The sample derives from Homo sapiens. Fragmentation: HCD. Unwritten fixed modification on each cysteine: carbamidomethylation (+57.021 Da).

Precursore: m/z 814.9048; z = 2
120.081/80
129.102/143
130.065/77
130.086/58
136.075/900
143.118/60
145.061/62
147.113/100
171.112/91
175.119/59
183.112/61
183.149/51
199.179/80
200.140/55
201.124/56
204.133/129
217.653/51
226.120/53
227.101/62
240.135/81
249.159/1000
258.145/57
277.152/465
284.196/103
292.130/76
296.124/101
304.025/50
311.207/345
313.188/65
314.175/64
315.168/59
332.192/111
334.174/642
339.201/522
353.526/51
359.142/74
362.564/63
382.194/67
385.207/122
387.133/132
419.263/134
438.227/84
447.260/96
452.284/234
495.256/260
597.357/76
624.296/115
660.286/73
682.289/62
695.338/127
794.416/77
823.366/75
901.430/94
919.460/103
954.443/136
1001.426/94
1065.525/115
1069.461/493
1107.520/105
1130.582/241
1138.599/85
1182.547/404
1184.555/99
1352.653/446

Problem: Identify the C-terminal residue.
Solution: Lysine, K.

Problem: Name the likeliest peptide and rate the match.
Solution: YIGLLDCVAEYQGK
Reliability: secure, 99%
Also possible: nothing close

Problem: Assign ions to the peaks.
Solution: 147.11 [y_1]; 204.13 [y_2]; 332.19 [y_3]; 495.26 [y_4]; 624.30 [y_5]; 695.34 [y_6]; 794.42 [y_7]; 954.44 [y_8]; 1069.46 [y_9]; 1182.55 [y_10]; 1352.65 [y_12]; 277.15 [b_2]; 334.17 [b_3]; 447.26 [b_4]; 129.10 [y_1-18]; 130.09 [y_1-17]; 315.17 [y_3-17]; 249.16 [a_2]; 419.26 [a_4]; 143.12 [IG-28 internal]; 171.11 [IG internal]; 284.20 [IGL internal]; 292.13 [YQ internal]; 136.08 [imm Y]

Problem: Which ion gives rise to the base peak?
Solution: Ion a_2 is the peak at m/z 249.159: the first 2 residues (YI), charge 1+, minus CO.

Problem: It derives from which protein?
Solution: Mitochondrial genome maintenance exonuclease 1 (MGME1, Q9BQP7), residues 233 to 246.

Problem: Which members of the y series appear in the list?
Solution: y1, y2, y3, y4, y5, y6, y7, y8, y9, y10 and y12.

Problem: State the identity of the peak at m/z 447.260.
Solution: What appears at m/z 447.260 is b_4, namely the first 4 residues (YIGL), charge 1+.